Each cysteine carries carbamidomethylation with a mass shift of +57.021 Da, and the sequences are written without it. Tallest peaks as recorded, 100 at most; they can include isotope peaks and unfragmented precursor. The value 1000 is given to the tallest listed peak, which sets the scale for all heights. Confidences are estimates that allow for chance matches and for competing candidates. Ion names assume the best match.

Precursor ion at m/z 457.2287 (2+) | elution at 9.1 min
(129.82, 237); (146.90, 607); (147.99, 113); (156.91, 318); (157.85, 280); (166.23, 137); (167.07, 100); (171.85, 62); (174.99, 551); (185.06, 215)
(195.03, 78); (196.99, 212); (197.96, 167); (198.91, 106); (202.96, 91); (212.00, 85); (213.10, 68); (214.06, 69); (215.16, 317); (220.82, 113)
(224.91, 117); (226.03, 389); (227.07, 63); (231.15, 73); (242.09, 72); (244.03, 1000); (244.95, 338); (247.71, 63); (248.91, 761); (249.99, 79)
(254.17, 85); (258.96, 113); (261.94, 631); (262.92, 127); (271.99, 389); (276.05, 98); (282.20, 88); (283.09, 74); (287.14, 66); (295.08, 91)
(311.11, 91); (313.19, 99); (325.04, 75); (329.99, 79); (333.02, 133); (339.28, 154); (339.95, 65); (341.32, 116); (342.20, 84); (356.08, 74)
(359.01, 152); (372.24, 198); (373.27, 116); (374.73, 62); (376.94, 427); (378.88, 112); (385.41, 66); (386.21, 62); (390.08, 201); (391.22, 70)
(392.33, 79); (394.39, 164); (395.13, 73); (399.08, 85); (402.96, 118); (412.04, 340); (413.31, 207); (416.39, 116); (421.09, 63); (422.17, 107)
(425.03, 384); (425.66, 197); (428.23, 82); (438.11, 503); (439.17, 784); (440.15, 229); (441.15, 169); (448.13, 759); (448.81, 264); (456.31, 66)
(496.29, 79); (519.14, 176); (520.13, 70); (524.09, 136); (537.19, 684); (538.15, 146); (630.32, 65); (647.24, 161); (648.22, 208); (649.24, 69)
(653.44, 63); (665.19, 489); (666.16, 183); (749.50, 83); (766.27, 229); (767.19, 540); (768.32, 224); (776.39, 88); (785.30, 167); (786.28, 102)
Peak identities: 146.90 -> y1 | 248.91 -> b2 | 261.94 -> y2 | 333.02 -> y5^2 | 359.01 -> b3-H2O | 376.94 -> b3 | 390.08 -> y3 | 391.22 -> y3 iso1 | 448.13 -> precursor-H2O^2 | 519.14 -> y4-H2O | 524.09 -> b4 | 537.19 -> y4 | 538.15 -> y4 iso1 | 647.24 -> y5-H2O | 648.22 -> y5-NH3 | 649.24 -> y5-NH3 iso1 | 665.19 -> y5 | 666.16 -> y5 iso1 | 766.27 -> y6 | 767.19 -> b6 | 768.32 -> b6 iso1
Ranking: {"M(ox)TQFKDK": "99%"}
Modified residues: oxidation on M1
Backbone bonds with an ion: 6 of 6
Protein: Tryptophan--tRNA ligase (trpS, P67589)
Protein positions: 107-113
Measured neutral mass: 912.443 Da

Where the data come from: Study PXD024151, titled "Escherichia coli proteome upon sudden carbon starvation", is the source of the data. This sample is of Escherichia coli origin. Enzyme: trypsin. MS instrument: LTQ Orbitrap Elite | fragmentation: CID. Low-resolution MS/MS; allow 0.5 m/z on fragment masses.